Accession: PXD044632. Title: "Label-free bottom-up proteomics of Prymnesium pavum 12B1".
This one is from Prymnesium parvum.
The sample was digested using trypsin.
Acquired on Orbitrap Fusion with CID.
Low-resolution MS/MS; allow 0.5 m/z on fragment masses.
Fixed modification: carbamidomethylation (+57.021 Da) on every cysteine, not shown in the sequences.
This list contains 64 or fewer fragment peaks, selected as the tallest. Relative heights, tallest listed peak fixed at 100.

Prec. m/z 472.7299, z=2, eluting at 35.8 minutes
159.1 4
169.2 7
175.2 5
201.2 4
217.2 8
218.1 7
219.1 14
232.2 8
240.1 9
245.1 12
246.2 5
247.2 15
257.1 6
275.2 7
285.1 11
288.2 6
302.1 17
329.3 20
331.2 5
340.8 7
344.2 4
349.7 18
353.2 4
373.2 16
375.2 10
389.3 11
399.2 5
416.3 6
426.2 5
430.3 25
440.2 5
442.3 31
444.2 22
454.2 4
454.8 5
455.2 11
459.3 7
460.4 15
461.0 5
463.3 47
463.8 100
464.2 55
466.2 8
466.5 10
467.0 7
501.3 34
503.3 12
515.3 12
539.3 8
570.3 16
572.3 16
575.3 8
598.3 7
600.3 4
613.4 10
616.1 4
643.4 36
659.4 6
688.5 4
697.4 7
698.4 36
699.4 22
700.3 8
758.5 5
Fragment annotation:
m/z 175.2: y(1)
m/z 232.2: y(2)
m/z 302.1: b(2)
m/z 329.3: y(3)
m/z 373.2: b(3)
m/z 426.2: b(4)-H2O
m/z 430.3: y(4)
m/z 444.2: b(4)
m/z 463.8: precursor-H2O++
m/z 501.3: y(5)
m/z 515.3: b(5)
m/z 572.3: y(6)
m/z 598.3: b(6)-H2O
m/z 643.4: y(7)
m/z 758.5: y(8)
Sequence: WDAAATPGR
Reliability: high, 99%
Modifications: none; Calculated monoisotopic mass: 943.4512 Da; Mass error: -6.3 ppm; Explained intensity: 38%; Cleavages seen: 8 of 8; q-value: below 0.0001; Protein's organism: Prymnesium parvum; Precursor neutral mass: 943.445 Da